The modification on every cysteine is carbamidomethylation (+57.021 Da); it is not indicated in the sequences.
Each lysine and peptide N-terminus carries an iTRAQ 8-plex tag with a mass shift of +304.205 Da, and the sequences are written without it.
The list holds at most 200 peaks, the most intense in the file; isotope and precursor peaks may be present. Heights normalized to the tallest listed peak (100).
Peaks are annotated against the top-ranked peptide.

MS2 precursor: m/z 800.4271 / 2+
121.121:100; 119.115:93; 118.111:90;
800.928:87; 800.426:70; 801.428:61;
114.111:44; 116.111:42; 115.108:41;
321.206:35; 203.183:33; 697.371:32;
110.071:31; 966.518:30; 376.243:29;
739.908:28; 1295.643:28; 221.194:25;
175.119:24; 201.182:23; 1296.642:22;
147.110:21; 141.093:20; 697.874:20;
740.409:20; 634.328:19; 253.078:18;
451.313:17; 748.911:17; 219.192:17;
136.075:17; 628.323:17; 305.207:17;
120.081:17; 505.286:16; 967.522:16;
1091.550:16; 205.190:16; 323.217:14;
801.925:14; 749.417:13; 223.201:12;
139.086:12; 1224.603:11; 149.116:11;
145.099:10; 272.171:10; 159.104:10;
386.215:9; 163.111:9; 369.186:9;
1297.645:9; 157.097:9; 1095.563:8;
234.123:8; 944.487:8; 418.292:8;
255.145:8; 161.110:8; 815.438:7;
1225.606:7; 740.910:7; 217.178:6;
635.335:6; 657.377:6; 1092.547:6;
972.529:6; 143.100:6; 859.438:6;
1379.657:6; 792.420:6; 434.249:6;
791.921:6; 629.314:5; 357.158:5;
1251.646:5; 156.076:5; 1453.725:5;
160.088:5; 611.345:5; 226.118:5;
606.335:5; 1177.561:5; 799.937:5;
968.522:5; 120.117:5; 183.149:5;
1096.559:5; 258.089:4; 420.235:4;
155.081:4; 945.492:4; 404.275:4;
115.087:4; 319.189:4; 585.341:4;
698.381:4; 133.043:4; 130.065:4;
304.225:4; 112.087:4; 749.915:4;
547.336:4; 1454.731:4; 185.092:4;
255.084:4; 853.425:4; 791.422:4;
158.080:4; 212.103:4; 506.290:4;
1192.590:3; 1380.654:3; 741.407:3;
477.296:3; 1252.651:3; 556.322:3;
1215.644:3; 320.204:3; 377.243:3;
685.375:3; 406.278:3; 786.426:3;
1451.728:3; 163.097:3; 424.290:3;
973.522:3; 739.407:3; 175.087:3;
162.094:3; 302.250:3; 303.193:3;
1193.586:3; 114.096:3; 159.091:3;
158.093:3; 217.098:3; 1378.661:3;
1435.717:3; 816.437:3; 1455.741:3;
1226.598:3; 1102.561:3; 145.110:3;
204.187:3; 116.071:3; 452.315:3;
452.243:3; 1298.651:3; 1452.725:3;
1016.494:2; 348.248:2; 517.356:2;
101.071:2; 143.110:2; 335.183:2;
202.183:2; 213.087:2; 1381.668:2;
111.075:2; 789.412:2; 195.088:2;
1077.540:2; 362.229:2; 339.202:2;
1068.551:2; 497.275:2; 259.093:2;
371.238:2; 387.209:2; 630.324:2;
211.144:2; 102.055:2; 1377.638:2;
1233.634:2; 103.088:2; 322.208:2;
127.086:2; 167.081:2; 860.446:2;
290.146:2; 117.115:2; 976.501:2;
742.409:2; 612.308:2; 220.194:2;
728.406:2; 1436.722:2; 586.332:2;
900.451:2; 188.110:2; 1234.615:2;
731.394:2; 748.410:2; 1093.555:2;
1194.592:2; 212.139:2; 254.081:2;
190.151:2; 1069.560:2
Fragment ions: y1 +R 175.12; y2 +P 272.17; y3 +V 371.24; y5 +PC 628.32; y8 +PQL 966.52; y9 +E 1095.56; y10 +E 1224.60; b2 +AE 505.29; b3 +E 634.33; b4 +P 731.39; b5 +Q 859.44; b6 +L 972.53; y1-17 158.09; y2-17 255.15; y9-18 1077.54; a2 477.30; a3 606.34; precursor-18^2+ 791.42; precursor-17^2+ 791.92; precursor^2+ 800.43; PQL internal 339.20; PCV internal 357.16; Imm-Q 101.07; Imm-E 102.06; Imm-R-17 112.09; Imm-C(cam) 133.04; reporter 114.11; reporter 115.11; reporter 116.11; reporter 117.12; reporter 118.11; reporter 119.12; reporter 120.12; reporter 121.12; b2 iso1 506.29; b3 iso1 635.34; precursor-17^2+ iso1 792.42; precursor^2+ iso1 800.93; precursor^2+ iso2 801.43; precursor^2+ iso3 801.93; b5 iso1 860.45; y8 iso1 967.52; y8 iso2 968.52; y9 iso1 1096.56; y10 iso1 1225.61
Likeliest peptide: AEEPQLPCVPR
How sure: near certain, 99%
Modifications: only the fixed ones
Chemical formula: C62[13C]7H114N19[15N]O21S
Calculated monoisotopic mass: 1598.8393 Da
Precursor mass error: +0.2 ppm
Intensity explained: 46%
Bond coverage: 9 of 10
Measured neutral mass: 1598.840 Da
Order taken from the database: P7-C8

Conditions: The sample is from Penaeus vannamei. Experimental condition: material: hepatopancreas; treatment: white spot syndrome virus infection; time: 12 h post infection. Protease used: trypsin. Spectra were acquired on Q Exactive HF.